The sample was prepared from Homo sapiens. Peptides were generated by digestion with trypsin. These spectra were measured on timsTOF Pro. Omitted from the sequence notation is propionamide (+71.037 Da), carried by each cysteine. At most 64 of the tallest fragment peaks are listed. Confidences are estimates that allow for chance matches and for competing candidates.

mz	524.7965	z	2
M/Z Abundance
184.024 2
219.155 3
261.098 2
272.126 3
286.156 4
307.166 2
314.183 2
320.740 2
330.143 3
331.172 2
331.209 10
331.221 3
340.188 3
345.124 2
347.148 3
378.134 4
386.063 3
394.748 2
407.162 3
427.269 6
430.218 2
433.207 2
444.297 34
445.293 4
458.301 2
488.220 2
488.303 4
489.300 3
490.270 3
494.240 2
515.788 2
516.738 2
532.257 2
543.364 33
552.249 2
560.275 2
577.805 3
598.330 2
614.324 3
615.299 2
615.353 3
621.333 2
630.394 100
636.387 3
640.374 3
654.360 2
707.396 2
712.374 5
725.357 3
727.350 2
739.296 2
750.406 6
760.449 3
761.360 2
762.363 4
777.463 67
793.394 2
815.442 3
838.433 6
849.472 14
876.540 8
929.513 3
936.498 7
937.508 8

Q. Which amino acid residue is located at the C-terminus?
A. Arginine, i.e. R.

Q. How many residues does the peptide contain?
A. Residue count: 10.

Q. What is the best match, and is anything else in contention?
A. GDVFSVIGVR
ID confidence: 99%
Next best: -

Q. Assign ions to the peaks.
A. 272.126 = b3; 314.183 = y3-NH3; 331.209 = y3; 427.269 = y4-NH3; 444.297 = y4; 488.220 = b5-H2O; 515.788 = p-H2O^2; 543.364 = y5; 630.394 = y6; 760.449 = y7-NH3; 777.463 = y7; 876.540 = y8

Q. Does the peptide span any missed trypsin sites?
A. None.

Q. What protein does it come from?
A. PRKCA-binding protein (PICK1, Q9NRD5), residues 188 to 197.

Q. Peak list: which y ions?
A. y3, y4, y5, y6, y7 and y8.